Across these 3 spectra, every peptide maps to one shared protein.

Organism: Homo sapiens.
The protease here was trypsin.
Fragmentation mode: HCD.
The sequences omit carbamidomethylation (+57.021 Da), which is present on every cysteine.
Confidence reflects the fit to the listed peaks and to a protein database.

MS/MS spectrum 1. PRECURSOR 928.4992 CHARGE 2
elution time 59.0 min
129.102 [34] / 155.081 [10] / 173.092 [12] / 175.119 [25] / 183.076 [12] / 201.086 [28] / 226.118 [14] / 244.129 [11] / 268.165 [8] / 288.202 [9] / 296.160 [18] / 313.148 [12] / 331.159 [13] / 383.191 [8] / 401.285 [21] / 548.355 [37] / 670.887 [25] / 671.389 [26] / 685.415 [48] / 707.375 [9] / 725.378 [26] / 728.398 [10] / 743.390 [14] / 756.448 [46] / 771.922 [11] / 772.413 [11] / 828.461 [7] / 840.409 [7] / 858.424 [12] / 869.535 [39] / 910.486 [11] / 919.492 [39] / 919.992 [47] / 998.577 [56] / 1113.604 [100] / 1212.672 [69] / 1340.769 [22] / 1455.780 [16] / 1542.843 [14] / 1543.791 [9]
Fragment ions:
175.119	y1 +R
288.202	y2 +L
401.285	y3 +L
548.355	y4 +F
685.415	y5 +H
756.448	y6 +A
869.535	y7 +L
998.577	y8 +E
1113.604	y9 +D
1212.672	y10 +V
1340.769	y11 +K
670.887	y11 2+
1455.780	y12 +N[Deamidated]
728.398	y12 2+
771.922	y13 2+ +S
828.461	y14 2+ +L
201.086	b2 +EA
743.390	b7
858.424	b8 +D
183.076	b2-H2O
296.160	b3-H2O
383.191	b4-H2O
725.378	b7-H2O
840.409	b8-H2O
173.092	a2
919.492	precursor-H2O 2+
919.992	precursor-NH3 2+
244.129	int. N[Deamidated]K
313.148	int. SN[Deamidated]K-H2O
331.159	int. SN[Deamidated]K
671.389	y11 2+ 13C
Candidates, best first:
1. EALSN[Deamidated]KVDELAHFLLR [near certain, 99%]

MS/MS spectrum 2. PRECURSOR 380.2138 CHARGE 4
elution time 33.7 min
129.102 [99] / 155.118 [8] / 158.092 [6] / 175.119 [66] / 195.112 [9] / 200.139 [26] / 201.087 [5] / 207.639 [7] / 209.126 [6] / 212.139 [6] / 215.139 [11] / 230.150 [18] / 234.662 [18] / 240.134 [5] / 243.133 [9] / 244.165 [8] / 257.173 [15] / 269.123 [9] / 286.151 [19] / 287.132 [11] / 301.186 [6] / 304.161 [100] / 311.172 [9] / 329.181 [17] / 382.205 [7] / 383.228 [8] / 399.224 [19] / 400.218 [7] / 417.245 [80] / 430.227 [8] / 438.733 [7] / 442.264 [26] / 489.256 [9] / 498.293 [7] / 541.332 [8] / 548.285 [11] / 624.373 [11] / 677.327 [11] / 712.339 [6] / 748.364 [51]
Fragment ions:
175.119	y1 +R
304.161	y2 +E
417.245	y3 +L
209.126	y3 2+
548.285	y4 +M
677.327	y5 +E
748.364	y6 +A
438.733	y7 2+ +K
489.256	y8 2+ +T
200.139	b2 +AK
329.181	b3 +E
442.264	b4 +L
541.332	b5 +V
158.092	y1-NH3
286.151	y2-H2O
287.132	y2-NH3
400.218	y3-NH3
311.172	b3-H2O
624.373	b6-H2O
301.186	a3
201.087	int. AE
212.139	int. TK-H2O
215.139	int. EL-CO
230.150	int. TK
243.133	int. EL
430.227	int. TKAE
Candidates, best first:
1. AKELVTKAEMLER [near certain, 99%]

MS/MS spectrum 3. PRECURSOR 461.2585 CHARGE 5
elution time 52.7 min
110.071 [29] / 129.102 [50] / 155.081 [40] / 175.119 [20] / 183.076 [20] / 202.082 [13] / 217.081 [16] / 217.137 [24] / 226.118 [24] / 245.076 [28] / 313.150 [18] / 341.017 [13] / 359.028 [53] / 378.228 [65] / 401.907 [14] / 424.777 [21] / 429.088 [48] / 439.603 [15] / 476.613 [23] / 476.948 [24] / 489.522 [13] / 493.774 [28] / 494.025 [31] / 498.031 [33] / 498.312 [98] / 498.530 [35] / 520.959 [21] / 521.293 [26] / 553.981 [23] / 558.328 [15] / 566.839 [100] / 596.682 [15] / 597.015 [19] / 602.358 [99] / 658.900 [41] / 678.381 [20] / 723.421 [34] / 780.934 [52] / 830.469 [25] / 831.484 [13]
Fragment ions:
175.119	y1 +R
424.777	y6 2+
498.312	y7 2+ +F
566.839	y8 2+ +H
378.228	y8 3+
602.358	y9 2+ +A
401.907	y9 3+
658.900	y10 2+ +L
439.603	y10 3+
723.421	y11 2+ +E
780.934	y12 2+ +D
520.959	y12 3+
830.469	y13 2+ +V
553.981	y13 3+
596.682	y14 3+ +K
558.328	y8-NH3 2+
183.076	b2-H2O
202.082	int. SN
217.081	int. DE-CO
245.076	int. DE
110.071	H immonium
521.293	y12 3+ 13C
597.015	y14 3+ 13C
Candidates, best first:
1. EALSNKVDELAHFLLRKYR [near certain, 99%]

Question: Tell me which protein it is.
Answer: Melanoma-associated antigen 4 (MAGEA4, P43358).

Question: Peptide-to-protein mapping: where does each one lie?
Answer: EALSNKVDELAHFLLR (108-123), EALSNKVDELAHFLLRKYR (108-126), AKELVTKAEMLER (127-139).

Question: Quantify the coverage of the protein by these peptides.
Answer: Covered residues: 32/317 (10%).